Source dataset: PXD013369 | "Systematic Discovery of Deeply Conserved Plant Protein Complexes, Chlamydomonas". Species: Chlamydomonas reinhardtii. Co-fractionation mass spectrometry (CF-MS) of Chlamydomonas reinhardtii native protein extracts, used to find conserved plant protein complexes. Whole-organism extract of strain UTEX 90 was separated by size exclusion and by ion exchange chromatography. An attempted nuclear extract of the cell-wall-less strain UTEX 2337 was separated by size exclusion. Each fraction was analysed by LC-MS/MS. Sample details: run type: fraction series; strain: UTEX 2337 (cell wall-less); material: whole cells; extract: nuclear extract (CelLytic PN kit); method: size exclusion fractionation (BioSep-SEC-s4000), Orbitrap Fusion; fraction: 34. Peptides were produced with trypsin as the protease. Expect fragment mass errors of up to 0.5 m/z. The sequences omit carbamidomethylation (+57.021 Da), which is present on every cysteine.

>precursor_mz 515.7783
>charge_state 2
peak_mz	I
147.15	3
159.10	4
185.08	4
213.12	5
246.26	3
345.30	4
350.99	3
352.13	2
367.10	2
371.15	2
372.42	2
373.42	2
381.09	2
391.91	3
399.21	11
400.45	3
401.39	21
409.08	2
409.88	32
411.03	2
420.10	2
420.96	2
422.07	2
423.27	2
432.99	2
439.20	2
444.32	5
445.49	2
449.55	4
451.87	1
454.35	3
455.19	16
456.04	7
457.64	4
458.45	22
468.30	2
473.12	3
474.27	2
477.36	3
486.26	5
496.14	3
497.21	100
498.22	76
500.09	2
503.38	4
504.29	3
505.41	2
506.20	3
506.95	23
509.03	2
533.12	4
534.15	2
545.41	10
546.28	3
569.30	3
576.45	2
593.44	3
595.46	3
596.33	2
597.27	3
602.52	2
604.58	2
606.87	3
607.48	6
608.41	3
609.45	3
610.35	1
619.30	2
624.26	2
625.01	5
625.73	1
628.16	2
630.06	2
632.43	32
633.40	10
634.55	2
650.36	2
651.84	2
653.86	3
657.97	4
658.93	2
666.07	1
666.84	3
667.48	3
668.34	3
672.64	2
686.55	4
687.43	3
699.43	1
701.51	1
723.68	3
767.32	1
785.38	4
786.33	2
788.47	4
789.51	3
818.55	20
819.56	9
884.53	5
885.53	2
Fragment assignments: y1 +K 147.15 | y2 +V 246.26 | y3 +V 345.30 | y4 +V 444.32 | y5 +T 545.41 | y6 +S 632.43 | y7 +W 818.55 | y7²⁺ 409.88 | y8²⁺ +P 458.45 | b2 +DP 213.12 | b3 +W 399.21 | b4 +S 486.26 | b7 +TVV 785.38 | b8 +V 884.53 | b5-H2O 569.30 | b6-H2O 668.34 | a2 185.08 | p-H2O²⁺ 506.95 | imm. W 159.10 | y4 M+1 445.49 | y5 M+1 546.28 | y6 M+1 633.40 | b7 M+1 786.33 | y7 M+1 819.56 | b8 M+1 885.53
Sequence: DPWSTVVVK (firm, 99%)
Modifications: none
Chemical formula: C48H75N11O14
Intensity explained: 37%
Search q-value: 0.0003
Precursor neutral mass: 1029.542 Da
Order not shown by the fragments: none